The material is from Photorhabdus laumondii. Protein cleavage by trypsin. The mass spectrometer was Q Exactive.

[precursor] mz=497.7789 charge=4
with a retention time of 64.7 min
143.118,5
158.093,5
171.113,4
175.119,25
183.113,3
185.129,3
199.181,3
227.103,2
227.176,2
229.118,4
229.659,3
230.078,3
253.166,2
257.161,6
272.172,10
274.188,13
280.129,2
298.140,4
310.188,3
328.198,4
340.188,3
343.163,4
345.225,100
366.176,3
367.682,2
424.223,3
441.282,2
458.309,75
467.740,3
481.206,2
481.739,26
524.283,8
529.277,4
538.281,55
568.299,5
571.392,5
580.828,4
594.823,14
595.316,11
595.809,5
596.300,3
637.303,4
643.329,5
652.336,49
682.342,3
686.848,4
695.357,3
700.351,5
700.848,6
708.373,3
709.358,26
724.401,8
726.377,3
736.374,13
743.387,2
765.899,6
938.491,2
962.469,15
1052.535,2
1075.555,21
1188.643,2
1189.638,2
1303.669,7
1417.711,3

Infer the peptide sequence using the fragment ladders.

The precursor is at m/z 497.7789, its charge is 4+, and its neutral mass is 1987.086 Da.

y-ion series, C-terminus onward, starting at 19.018 (water plus a proton):
y1 175.119: +156.101 = R
y2 274.188: +99.069 = V
y3 345.225: +71.037 = A
y4 458.309: +113.084 = L/I
y5 571.392: +113.083 = L/I
Final y -> MH+: 1416.70 = a gap, not read here

b ladder (N-terminus first), start = proton (1.007):
b2 229.118: +228.111 = maybe D + L/I, or E + V, or M + P; order not shown
b3 366.176: +137.058 = H
b4 481.206: +115.030 = D
b5 637.303: +156.097 = R
b6 736.374: +99.071 = V
b8 962.469: +226.095 = maybe E + P; order not shown
b9 1075.555: +113.086 = L/I
b10 1188.643: +113.088 = L/I
b11 1303.669: +115.026 = D
b12 1417.711: +114.042 = N

Reading, N- to C-terminus: (228.111 Da)HDRV(226.095 Da)LLDNLLAVR (unresolved stretches are given as masses). L = Leu or Ile.

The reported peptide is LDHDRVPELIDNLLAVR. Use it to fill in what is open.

Gap 228.111 -> LD (228.111)
Gap 226.095 -> PE (226.095)
Peptide mass: 1987.085 Da (calculated).

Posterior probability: 99%
Peak assignments: 345.225 y3; 458.309 y4; 538.281 b9++; 652.336 b11++; 709.358 b12++; 481.739 b8++; 175.119 y1; 1075.555 b9; 962.469 b8; 594.823 b10++; 274.188 y2; 736.374 b6; 595.316 b10++ 13C; 1303.669 b11; 257.161 y2-NH3; 765.899 b13++; 700.848 b12-NH3++; 643.329 b11-H2O++; 595.809 b10++ 13C2; 143.118 internal-AV-CO; 158.093 y1-NH3; 568.299 internal-PELID; 700.351 b12-H2O++; 571.392 y5; 328.198 y3-NH3; 171.113 internal-AV; 529.277 b9-H2O++; 637.303 b5; 229.118 b2; 343.163 internal-IDN; 230.078 internal-DN; 229.659 y4++; 682.342 internal-PELIDN; 1417.711 b12; 340.188 internal-PEL; 199.181 internal-LI-CO; 366.176 b3; 185.129 internal-LA; 708.373 a6; 227.176 internal-LI; 1189.638 b10 13C; 1188.643 b10; 441.282 y4-NH3; 227.103 internal-PE; 481.206 b4